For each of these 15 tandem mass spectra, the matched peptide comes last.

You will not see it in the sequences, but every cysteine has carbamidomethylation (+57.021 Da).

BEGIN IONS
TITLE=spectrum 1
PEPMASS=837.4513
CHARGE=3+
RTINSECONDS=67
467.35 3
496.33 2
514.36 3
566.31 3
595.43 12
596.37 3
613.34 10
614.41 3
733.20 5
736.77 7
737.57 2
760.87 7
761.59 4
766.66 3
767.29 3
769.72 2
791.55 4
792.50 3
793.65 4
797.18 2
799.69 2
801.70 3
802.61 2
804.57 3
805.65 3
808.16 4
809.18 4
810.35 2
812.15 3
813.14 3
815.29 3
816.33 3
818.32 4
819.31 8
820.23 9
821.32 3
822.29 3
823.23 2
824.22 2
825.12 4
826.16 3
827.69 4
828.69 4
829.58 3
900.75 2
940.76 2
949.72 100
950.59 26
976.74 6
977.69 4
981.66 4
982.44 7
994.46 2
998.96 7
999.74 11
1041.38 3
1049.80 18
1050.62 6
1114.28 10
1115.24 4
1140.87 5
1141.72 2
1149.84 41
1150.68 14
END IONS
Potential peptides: {"VIAETVPSQTTLHLTQPEAVTFK": "fairly confident"}
Formula: C113H184N28O36
Backbone bonds with an ion: 5 of 22
Matched peaks: {"949.72": "y17++", "1149.84": "y21++", "1049.80": "y19++ or b20-H2O++", "1114.28": "y20++", "613.34": "b6", "791.55": "y7", "614.41": "b6 M+1", "514.36": "b5"}

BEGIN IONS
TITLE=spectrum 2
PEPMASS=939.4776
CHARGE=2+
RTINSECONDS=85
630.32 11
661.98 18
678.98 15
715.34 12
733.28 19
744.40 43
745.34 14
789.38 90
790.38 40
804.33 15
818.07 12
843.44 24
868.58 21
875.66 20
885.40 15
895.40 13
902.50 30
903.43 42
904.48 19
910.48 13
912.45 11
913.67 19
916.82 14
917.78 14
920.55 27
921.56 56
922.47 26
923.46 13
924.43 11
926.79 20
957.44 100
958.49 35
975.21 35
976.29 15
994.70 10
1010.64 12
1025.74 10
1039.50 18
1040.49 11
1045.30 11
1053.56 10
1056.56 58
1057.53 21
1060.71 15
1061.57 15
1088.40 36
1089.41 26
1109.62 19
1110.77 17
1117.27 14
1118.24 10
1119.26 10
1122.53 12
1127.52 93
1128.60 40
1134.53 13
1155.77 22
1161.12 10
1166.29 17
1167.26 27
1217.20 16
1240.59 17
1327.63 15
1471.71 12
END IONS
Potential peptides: {"FGMAGSSIAVNVNNLLDR": "confident"}
Formula: C80H132N24O26S
Backbone bonds with an ion: 9 of 17
Matched peaks: {"957.44": "y8", "1127.52": "y10", "1056.56": "y9", "921.56": "b10", "744.40": "y6", "903.43": "b10-H2O", "1128.60": "y10 M+1", "958.49": "y8 M+1", "922.47": "b10 M+1", "843.44": "y7", "1057.53": "y9 M+1", "733.28": "b8-H2O", "904.48": "b10-H2O M+1", "1109.62": "y10-H2O", "1039.50": "y9-NH3", "1240.59": "y11", "1110.77": "y10-H2O M+1", "1327.63": "y12", "804.33": "b9-H2O", "745.34": "y6 M+1", "1134.53": "b12", "1471.71": "y14", "1040.49": "y9-NH3 M+1", "630.32": "y5"}

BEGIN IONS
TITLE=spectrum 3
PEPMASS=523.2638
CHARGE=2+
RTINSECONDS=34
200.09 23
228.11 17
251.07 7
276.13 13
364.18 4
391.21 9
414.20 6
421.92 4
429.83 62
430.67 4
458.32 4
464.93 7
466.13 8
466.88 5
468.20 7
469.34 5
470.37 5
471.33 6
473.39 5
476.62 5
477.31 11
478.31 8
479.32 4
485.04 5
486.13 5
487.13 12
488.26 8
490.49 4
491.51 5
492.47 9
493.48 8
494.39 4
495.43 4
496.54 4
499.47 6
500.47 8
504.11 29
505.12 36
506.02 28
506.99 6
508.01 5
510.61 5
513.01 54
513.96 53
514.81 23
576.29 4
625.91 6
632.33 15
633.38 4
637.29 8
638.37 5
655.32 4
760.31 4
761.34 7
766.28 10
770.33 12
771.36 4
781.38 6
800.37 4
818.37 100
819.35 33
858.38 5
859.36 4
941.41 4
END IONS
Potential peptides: {"NIGEQIDTR": "confident"}
Formula: C42H72N14O17
Backbone bonds with an ion: 6 of 8
Matched peaks: {"818.37": "y7", "819.35": "y7 M+1", "504.11": "y4", "200.09": "a2", "228.11": "b2", "632.33": "y5", "276.13": "y2", "487.13": "y4-NH3", "770.33": "b7", "391.21": "y3", "637.29": "b6-H2O", "761.34": "y6", "414.20": "b4", "800.37": "y7-H2O", "771.36": "b7 M+1", "655.32": "b6", "633.38": "y5 M+1"}

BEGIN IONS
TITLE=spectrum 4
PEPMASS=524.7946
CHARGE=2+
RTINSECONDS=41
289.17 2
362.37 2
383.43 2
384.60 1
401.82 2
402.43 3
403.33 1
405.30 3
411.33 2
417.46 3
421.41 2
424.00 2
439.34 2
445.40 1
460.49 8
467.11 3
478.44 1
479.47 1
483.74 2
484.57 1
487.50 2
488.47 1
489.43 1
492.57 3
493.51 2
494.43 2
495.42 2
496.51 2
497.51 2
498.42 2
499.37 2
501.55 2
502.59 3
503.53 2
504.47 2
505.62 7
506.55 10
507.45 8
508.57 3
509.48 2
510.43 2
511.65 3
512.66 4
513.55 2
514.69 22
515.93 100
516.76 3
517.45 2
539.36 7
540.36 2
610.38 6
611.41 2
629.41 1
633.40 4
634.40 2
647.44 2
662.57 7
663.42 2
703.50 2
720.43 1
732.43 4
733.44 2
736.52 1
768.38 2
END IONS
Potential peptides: {"(-17.03)-QTLLAHLNR": "fairly confident"}
Formula: C46H77N15O13
Backbone bonds with an ion: 3 of 8
Matched peaks: {"515.93": "precursor-H2O++", "460.49": "y8-H2O++", "539.36": "y4", "610.38": "y5", "402.43": "y3", "439.34": "b4", "611.41": "y5 M+1", "540.36": "y4 M+1"}

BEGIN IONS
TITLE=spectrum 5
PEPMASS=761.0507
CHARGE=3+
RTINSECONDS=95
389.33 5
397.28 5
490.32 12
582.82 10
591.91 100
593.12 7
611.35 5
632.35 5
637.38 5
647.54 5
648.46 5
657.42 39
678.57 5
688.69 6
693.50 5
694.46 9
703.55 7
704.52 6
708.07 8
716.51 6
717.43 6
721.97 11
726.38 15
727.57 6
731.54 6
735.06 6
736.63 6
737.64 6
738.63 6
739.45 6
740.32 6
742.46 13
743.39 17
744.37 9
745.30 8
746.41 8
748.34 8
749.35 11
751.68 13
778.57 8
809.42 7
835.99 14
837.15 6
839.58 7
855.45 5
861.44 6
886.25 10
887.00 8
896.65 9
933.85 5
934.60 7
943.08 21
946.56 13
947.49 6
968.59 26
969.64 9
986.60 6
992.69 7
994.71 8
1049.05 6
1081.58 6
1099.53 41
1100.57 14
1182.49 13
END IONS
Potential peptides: {"IALVLTDLEMPEM(+15.99)DGFTLTR": "confident"}
Formula: C100H165N23O33S2
Backbone bonds with an ion: 14 of 19
Matched peaks: {"591.91": "y10++", "1099.53": "b10", "657.42": "y11++", "968.59": "b9", "943.08": "y16++", "726.38": "b7", "835.99": "y14++", "1100.57": "b10 M+1", "1182.49": "y10", "490.32": "y4", "721.97": "y12++", "886.25": "y15++", "582.82": "y10-H2O++", "896.65": "b16++", "969.64": "b9 M+1", "694.46": "y6", "778.57": "y13++", "994.71": "b18-H2O++", "992.69": "y17++", "809.42": "y7", "839.58": "b8", "727.57": "b7 M+1", "1049.05": "y18++", "1081.58": "b10-H2O", "611.35": "b6", "389.33": "y3", "397.28": "b4", "637.38": "y5"}

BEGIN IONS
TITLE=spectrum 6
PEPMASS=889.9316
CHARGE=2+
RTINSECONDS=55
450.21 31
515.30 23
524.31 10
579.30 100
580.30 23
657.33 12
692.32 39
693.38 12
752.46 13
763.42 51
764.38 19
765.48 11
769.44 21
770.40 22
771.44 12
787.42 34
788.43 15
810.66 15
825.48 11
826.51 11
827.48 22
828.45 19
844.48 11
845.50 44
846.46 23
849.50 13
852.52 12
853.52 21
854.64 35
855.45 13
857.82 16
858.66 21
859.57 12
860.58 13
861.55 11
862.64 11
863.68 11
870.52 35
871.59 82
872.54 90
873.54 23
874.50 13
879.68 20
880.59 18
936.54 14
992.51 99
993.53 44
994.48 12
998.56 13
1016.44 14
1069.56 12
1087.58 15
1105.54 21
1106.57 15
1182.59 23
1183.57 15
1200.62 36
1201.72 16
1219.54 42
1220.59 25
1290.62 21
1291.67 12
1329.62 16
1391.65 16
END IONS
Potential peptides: {"SAGATTANITQAIEQM(+15.99)R": "confident"}
Formula: C71H123N23O28S
Backbone bonds with an ion: 9 of 16
Matched peaks: {"579.30": "y4", "992.51": "y8", "763.42": "y6", "993.53": "y8 M+1", "1219.54": "y10", "692.32": "y5", "1200.62": "b13", "870.52": "b10-H2O", "787.42": "b9", "450.21": "y3", "1220.59": "y10 M+1", "580.30": "y4 M+1", "1182.59": "b13-H2O", "770.40": "b9-NH3", "769.44": "b9-H2O", "1290.62": "y11", "1105.54": "y9", "764.38": "y6 M+1", "1201.72": "b13 M+1", "1391.65": "y12", "1329.62": "b14", "1087.58": "b12", "1106.57": "y9 M+1", "788.43": "b9 M+1", "1016.44": "b11", "998.56": "b11-H2O", "1069.56": "b12-H2O", "657.33": "b8-NH3", "1291.67": "y11 M+1", "771.44": "b9-NH3 M+1", "693.38": "y5 M+1"}

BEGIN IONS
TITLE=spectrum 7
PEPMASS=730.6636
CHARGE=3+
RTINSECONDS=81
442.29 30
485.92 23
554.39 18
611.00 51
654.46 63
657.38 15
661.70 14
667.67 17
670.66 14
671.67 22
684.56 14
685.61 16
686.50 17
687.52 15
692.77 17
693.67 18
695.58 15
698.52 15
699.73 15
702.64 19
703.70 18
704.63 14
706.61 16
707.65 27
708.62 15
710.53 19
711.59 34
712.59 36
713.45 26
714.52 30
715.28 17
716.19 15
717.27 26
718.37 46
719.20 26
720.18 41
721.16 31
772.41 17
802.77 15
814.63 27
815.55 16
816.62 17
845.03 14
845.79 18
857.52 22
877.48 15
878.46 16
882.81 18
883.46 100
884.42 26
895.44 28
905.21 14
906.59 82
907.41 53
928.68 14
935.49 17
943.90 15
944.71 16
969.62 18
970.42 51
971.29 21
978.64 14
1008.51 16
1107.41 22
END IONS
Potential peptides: {"SFEGNQDVMVLSPDSDFFR": "fairly confident"}
Formula: C96H140N24O33S
Backbone bonds with an ion: 5 of 18
Matched peaks: {"883.46": "y7", "654.46": "b12++", "611.00": "b11++", "970.42": "y8", "442.29": "y7++", "884.42": "y7 M+1", "1107.41": "b10", "971.29": "y8 M+1", "554.39": "b10++", "1008.51": "b9 or b18++", "657.38": "y11++", "877.48": "b8", "978.64": "y17++"}

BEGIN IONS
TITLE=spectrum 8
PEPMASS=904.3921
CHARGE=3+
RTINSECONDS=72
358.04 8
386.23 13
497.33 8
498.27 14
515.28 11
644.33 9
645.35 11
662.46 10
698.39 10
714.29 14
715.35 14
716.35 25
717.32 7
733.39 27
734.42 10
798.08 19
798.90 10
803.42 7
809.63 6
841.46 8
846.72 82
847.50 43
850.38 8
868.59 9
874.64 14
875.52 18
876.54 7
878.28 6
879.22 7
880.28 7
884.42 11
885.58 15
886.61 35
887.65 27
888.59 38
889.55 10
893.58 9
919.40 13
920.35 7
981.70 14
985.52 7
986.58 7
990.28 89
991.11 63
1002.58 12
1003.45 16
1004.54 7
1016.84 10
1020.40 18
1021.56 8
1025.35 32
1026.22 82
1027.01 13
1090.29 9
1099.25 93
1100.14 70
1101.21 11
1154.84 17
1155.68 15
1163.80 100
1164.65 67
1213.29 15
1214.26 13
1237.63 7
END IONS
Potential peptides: {"DGNVEFAWTPNENHDVTAGYGFDR": "confident"}
Formula: C119H163N33O41
Backbone bonds with an ion: 11 of 23
Matched peaks: {"1163.80": "y20++", "1099.25": "y19++", "990.28": "y17++", "846.72": "y15++", "886.61": "y8", "1025.35": "y18++", "733.39": "b7", "716.35": "b7-NH3", "1020.40": "b9", "1003.45": "b9-NH3", "1213.29": "y21++", "715.35": "b7-H2O", "498.27": "b5-NH3", "714.29": "y6", "919.40": "b8", "386.23": "b4", "645.35": "b6-NH3", "515.28": "b5", "734.42": "b7 M+1", "662.46": "b6", "644.33": "b6-H2O", "1021.56": "b9 M+1", "985.52": "y9", "717.32": "b7-NH3 M+1", "920.35": "b8 M+1", "1004.54": "b9-NH3 M+1", "1237.63": "y11"}

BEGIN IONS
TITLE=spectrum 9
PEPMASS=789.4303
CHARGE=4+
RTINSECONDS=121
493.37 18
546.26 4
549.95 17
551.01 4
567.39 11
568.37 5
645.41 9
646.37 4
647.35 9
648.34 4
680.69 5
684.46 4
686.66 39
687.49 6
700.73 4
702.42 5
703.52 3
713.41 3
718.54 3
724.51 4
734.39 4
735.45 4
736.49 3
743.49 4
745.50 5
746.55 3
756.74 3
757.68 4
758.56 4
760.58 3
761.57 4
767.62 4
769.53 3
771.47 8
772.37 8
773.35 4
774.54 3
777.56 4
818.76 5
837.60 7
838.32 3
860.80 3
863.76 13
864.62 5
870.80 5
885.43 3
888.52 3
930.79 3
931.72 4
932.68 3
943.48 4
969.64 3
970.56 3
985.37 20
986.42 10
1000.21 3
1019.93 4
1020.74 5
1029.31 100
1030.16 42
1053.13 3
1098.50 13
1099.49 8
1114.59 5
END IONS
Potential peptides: {"TM(+15.99)PTVVGPEGLPSETEIAQSLAHLLPPILK": "fairly confident"}
Formula: C142H236N34O44S
Backbone bonds with an ion: 6 of 29
Matched peaks: {"1029.31": "y19++", "686.66": "y19+++", "985.37": "b10", "493.37": "b10++", "549.95": "b11++", "1098.50": "b11", "567.39": "y5", "986.42": "b10 M+1", "645.41": "b6", "1099.49": "b11 M+1", "568.37": "y5 M+1", "702.42": "b7", "646.37": "b6 M+1", "546.26": "b5"}

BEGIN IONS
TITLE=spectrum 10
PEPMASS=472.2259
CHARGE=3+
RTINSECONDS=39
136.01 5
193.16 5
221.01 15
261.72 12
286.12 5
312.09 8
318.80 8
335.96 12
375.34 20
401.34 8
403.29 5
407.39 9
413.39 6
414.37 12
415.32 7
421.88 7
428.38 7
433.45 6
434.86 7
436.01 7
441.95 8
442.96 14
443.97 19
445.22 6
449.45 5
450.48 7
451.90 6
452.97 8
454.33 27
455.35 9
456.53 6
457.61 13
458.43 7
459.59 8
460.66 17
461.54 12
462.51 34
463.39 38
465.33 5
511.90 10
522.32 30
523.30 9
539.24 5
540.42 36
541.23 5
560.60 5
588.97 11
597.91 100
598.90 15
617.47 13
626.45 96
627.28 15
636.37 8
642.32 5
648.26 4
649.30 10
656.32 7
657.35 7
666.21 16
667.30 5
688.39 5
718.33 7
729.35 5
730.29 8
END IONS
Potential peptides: {"YGDGGTDINPLHR": "confident"}
Formula: C60H91N19O21
Backbone bonds with an ion: 8 of 12
Matched peaks: {"597.91": "y11++", "626.45": "y12++", "540.42": "y10++", "522.32": "y4", "375.34": "y6++", "666.21": "b7", "221.01": "b2", "617.47": "y12-H2O++", "335.96": "b3", "261.72": "y4++", "588.97": "y11-H2O++", "511.90": "y9++", "523.30": "y4 M+1", "318.80": "y5++", "636.37": "y5", "312.09": "y2", "667.30": "b7 M+1"}

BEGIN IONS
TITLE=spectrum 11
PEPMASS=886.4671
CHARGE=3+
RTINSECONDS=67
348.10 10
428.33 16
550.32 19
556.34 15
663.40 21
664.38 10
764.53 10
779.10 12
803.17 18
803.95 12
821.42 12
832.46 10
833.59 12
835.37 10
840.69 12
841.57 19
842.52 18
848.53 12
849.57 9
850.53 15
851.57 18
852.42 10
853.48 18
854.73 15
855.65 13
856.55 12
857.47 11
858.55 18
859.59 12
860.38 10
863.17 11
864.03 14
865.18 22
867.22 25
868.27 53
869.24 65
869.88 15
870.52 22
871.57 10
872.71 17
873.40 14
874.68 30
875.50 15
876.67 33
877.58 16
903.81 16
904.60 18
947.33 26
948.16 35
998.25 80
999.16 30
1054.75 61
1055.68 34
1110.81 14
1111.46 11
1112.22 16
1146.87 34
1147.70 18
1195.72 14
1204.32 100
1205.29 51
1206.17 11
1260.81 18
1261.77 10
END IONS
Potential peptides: {"HLDALLTSGHNVVGVFTQPDRPAGR": "fairly confident"}
Formula: C116H185N37O35
Backbone bonds with an ion: 9 of 24
Matched peaks: {"1204.32": "y23++", "998.25": "y19++", "1054.75": "y20++", "1146.87": "y22++", "663.40": "b6", "550.32": "b5", "851.57": "b8", "1260.81": "y24++", "556.34": "y5", "1111.46": "y21++", "852.42": "b8 M+1", "348.10": "b3-H2O", "764.53": "b7", "664.38": "b6 M+1"}

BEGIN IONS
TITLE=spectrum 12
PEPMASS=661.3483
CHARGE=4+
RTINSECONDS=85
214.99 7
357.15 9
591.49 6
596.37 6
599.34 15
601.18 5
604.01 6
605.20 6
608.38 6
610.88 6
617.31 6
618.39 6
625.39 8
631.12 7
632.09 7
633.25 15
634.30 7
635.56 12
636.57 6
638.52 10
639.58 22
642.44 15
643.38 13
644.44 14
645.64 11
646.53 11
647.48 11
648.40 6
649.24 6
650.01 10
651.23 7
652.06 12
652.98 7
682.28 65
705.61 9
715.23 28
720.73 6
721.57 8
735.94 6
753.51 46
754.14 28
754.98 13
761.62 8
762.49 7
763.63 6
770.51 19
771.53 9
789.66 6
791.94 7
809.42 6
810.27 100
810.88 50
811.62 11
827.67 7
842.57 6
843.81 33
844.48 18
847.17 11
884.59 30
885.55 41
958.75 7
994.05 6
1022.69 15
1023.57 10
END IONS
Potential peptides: {"ITGLDVGADDYLVKPFALEELHAR": "confident"}
Formula: C120H188N30O37
Backbone bonds with an ion: 9 of 23
Matched peaks: {"810.27": "y22+++", "682.28": "y18+++", "753.51": "y20+++", "843.81": "y14++ or y23+++", "715.23": "y19+++", "639.58": "y16+++", "770.51": "b15-H2O++", "1022.69": "y18++", "599.34": "b6", "705.61": "y12++", "625.39": "y5", "958.75": "y16++", "214.99": "b2", "617.31": "b12++", "842.57": "b9", "994.05": "y17++"}

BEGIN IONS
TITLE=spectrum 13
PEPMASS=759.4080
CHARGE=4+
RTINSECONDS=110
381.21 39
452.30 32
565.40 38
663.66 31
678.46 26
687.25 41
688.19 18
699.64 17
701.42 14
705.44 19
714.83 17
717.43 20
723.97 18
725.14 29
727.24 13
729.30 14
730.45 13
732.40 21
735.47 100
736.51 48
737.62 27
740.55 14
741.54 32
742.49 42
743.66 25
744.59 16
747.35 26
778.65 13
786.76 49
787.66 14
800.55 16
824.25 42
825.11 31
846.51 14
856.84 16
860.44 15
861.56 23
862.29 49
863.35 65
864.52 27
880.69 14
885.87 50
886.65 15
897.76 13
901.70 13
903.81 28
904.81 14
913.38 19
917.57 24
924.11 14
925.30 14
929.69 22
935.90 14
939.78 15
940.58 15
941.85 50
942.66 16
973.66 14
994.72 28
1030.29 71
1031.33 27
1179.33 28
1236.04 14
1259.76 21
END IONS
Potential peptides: {"VLLLDNLSDYIKPGMSVEAIQGIIASM(+15.99)K": "confident"}
Formula: C135H228N32O42S2
Backbone bonds with an ion: 13 of 27
Matched peaks: {"735.47": "y7", "1030.29": "b19++", "863.35": "y8", "941.85": "y26+++", "736.51": "y7 M+1", "824.25": "y16++", "381.21": "y3", "565.40": "y5", "452.30": "y4", "1179.33": "b22++", "994.72": "b18++", "864.52": "y8 M+1", "678.46": "y6", "747.35": "y14++", "1259.76": "b11", "1236.04": "b23++", "880.69": "b16++", "846.51": "y8-NH3"}

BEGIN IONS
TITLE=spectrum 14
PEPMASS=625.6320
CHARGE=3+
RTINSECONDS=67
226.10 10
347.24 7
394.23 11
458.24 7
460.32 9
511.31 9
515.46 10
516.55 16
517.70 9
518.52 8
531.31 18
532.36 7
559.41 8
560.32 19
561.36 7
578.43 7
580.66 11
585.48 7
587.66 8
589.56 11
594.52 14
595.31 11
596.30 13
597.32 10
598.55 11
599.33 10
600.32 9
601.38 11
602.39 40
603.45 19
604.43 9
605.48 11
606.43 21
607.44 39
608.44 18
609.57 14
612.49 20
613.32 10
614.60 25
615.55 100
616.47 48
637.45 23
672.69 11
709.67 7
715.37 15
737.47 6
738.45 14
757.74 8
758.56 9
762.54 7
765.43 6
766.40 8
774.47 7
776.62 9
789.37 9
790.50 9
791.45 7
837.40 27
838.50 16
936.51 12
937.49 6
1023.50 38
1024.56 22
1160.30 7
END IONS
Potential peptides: {"IDVEGSNEMGQLAENLR": "fairly confident"}
Formula: C76H127N23O30S
Backbone bonds with an ion: 7 of 16
Matched peaks: {"602.39": "y5", "637.45": "b12++", "603.45": "y5 M+1", "531.31": "y4", "516.55": "y9++", "715.37": "y6 or b7", "601.38": "b6", "580.66": "b11++ or y10++", "585.48": "y5-NH3", "709.67": "y13++", "774.47": "y14++", "532.36": "y4 M+1", "737.47": "b14++", "765.43": "y14-H2O++"}

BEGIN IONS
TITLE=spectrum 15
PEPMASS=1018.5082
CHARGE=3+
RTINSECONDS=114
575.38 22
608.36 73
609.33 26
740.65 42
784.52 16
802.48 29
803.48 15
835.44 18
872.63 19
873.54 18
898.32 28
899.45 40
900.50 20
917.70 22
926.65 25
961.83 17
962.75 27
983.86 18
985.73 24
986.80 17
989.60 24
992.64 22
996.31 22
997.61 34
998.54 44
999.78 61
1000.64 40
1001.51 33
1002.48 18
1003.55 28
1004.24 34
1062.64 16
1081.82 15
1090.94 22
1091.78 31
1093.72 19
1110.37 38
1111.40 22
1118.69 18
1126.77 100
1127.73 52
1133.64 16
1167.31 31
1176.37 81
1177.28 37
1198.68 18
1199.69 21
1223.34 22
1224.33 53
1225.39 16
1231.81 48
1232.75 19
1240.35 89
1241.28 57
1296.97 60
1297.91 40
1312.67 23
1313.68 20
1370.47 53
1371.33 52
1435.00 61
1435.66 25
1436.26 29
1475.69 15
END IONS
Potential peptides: {"GKEFIQVAEEAEQDFRDLLNIPSNYK": "confident"}
Formula: C136H209N35O45
Backbone bonds with an ion: 13 of 25
Matched peaks: {"1126.77": "y19++", "1240.35": "y21++", "1176.37": "y20++", "608.36": "y5", "999.78": "y25+++", "1435.00": "y24++", "1296.97": "y22++", "1370.47": "y23++", "740.65": "b19+++ or y12++", "1110.37": "b19++", "1167.31": "b20++", "802.48": "b7", "609.33": "y5 M+1", "926.65": "y15++", "1090.94": "y18++", "575.38": "b5", "835.44": "y7", "961.83": "y16++", "784.52": "b7-H2O or y20+++", "803.48": "b7 M+1"}

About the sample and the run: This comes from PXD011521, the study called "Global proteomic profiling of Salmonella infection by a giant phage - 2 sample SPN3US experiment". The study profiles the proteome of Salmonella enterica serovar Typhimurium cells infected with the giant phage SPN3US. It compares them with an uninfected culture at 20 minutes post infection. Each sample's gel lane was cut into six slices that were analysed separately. The protease here was trypsin. MS instrument: LTQ Orbitrap Velos. Fragment masses are of low resolution, good to about 0.5 m/z.